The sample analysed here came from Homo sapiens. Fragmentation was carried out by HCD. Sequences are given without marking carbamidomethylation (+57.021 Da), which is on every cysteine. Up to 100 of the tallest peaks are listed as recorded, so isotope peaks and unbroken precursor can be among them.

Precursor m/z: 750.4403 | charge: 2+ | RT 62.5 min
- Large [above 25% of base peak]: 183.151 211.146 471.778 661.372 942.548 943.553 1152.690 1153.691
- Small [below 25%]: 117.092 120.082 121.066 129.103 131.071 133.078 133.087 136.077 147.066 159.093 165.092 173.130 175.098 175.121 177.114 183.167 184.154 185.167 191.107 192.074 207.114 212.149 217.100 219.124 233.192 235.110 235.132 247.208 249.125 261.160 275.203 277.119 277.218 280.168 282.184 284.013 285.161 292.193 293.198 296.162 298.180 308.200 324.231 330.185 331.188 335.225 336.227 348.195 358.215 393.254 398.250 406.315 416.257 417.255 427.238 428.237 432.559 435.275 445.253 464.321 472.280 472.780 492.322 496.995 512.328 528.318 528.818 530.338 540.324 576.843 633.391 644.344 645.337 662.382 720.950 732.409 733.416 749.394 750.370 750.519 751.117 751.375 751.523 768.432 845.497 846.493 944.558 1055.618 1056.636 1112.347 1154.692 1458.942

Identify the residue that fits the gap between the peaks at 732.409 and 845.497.
A residue mass of 113.084, that of leucine or isoleucine (L/I), matches the observed gap of 113.088.

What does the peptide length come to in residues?
Peptide length = 13 residues.

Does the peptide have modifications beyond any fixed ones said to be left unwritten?
The answer is no.

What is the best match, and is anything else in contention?
FSLPLPLAPEFIR
Conf.: 0.99

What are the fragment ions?
120.082 Imm-F, 175.121 y1, 183.151 int(LP-28), 184.154 int(LP-28) M+1, 207.114 a2, 211.146 int(LP), 212.149 int(LP) M+1, 217.100 b2-18, 235.110 b2, 249.125 int(EF-28), 261.160 int(FI), 277.119 int(EF), 280.168 int(SLP-18), 282.184 int(PLA), 298.180 int(SLP), 308.200 int(PLP), 324.231 int(LPL), 330.185 b3-18, 331.188 b3-18 M+1, 348.195 b3, 417.255 a4, 427.238 b4-18, 428.237 b4-18 M+1, 435.275 y3, 445.253 b4, 471.778 y8^2, 472.280 y8^2 M+1, 472.780 y8^2 M+2, 492.322 int(PLPLA), 528.318 y9^2, 528.818 y9^2 M+1, 540.324 b5-18, 576.843 y10^2, 633.391 y11^2, 644.344 y5-17, 661.372 y5, 662.382 y5 M+1, 732.409 y6, 733.416 y6 M+1, 845.497 y7, 846.493 y7 M+1, 942.548 y8, 943.553 y8 M+1, 944.558 y8 M+2, 1152.690 y10, 1153.691 y10 M+1, 1154.692 y10 M+2

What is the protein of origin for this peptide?
BMP/retinoic acid-inducible neural-specific protein 2 (BRINP2, Q9C0B6), residues 108 to 120.